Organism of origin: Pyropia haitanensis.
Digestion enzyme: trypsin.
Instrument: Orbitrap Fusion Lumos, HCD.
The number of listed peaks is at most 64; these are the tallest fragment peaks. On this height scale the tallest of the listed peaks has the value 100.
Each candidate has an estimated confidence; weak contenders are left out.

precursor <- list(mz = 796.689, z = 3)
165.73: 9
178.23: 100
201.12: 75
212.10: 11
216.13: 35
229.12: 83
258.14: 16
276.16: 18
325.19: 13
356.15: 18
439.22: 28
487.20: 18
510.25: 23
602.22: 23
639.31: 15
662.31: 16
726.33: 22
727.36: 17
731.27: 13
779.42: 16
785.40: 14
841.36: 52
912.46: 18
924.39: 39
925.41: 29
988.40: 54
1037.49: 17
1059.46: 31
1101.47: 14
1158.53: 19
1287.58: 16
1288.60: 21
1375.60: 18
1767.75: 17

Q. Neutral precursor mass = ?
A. 2387.045 Da, the result of (m/z minus 1.00728) times 3.

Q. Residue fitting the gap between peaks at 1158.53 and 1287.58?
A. A difference of 129.05 is observed; it matches glutamate (E), residue mass 129.04.

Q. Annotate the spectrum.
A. y2 276.16, y3 439.22, y4 510.25, y5 639.31, y6 726.33, y7 841.36, y8 988.40, y9 1101.47, b2 229.12, b8 912.46, b10 1158.53, b11 1287.58, y2-H2O 258.14, a2 201.12, internal SK 216.13, internal PEE 356.15, internal PEEMD 602.22

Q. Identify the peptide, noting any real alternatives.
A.
1. VELSKPEEMDELM(+15.99)DSEAYEK (99%)